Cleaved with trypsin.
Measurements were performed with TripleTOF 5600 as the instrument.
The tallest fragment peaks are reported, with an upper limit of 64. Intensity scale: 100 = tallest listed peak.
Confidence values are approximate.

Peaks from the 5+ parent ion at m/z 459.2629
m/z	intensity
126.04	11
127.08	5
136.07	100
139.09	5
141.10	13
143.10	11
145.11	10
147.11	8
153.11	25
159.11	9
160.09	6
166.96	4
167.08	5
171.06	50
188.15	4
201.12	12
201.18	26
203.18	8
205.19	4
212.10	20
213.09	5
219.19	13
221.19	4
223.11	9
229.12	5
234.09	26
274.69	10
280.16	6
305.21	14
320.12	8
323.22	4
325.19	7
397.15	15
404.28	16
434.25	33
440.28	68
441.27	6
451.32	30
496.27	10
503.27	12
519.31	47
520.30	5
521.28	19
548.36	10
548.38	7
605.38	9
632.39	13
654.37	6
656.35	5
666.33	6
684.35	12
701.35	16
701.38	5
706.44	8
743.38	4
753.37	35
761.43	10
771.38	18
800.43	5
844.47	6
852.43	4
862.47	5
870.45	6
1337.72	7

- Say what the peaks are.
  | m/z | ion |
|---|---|
| 451.32 | y1 |
| 274.69 | y2++ |
| 605.38 | y3 |
| 706.44 | y4 |
| 404.28 | b1 |
| 519.31 | b2 |
| 632.39 | b3 |
| 761.43 | b4 |
| 862.47 | b5 |
| 844.47 | b5-H2O |
| 305.21 | cleaved tag |

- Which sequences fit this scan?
  [iTRAQ8plex]-VDIETPNLEGTLTGPK[iTRAQ8plex]
Match probability: 99%

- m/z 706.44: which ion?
  The peak at m/z 706.44 is assigned to y4, which represents the last 4 residues (TGPK), charge 1+.

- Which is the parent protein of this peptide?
  AHNAK nucleoprotein (Ahnak, E9Q616), residues 547 to 562.

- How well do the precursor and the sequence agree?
  Since the calculated m/z is 459.2640, the error works out to -2.3 ppm.

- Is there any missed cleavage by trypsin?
  There are none.